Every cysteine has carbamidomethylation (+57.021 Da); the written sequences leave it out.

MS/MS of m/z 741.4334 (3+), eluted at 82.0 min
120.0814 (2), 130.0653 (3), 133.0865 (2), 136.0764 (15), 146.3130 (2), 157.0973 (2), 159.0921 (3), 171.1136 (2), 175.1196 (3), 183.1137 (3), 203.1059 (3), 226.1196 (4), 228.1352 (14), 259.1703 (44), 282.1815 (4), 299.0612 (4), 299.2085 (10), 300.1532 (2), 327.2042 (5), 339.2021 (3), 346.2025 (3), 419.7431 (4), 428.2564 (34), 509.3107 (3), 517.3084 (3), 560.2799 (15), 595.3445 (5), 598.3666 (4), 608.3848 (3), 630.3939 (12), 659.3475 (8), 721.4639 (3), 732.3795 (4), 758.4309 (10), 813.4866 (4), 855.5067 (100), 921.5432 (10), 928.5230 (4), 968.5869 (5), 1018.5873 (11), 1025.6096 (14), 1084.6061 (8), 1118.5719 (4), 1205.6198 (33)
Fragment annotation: y1 +R at 175.1196, y4 +TQL at 517.3084, y5 +L at 630.3939, y7 +PQ at 855.5067, y7 2+ at 428.2564, y8 +I at 968.5869, y9 +G at 1025.6096, b2 +VG at 157.0973, b3 +A at 228.1352, b4 +V at 327.2042, b7 +PAI at 608.3848, b8 +I at 721.4639, b10 +AE at 921.5432, b11 +Y at 1084.6061, y7-NH3 2+ at 419.7431, a4 at 299.2085, int. AV at 171.1136, int. PQ at 226.1196, int. PAI at 282.1815, int. IPQ at 339.2021, int. PAIIAE at 595.3445, Y immonium at 136.0764
Candidate: VGAVPAIIAEYLGIPQLTQLR [99%]
Calculated mass: 2221.2834 Da; Matched intensity: 61%; Bond coverage: 13 of 20; Precursor neutral mass: 2221.278 Da

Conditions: Cleavage enzyme: trypsin. The fragmentation method was HCD, and the measurements were made on Q Exactive.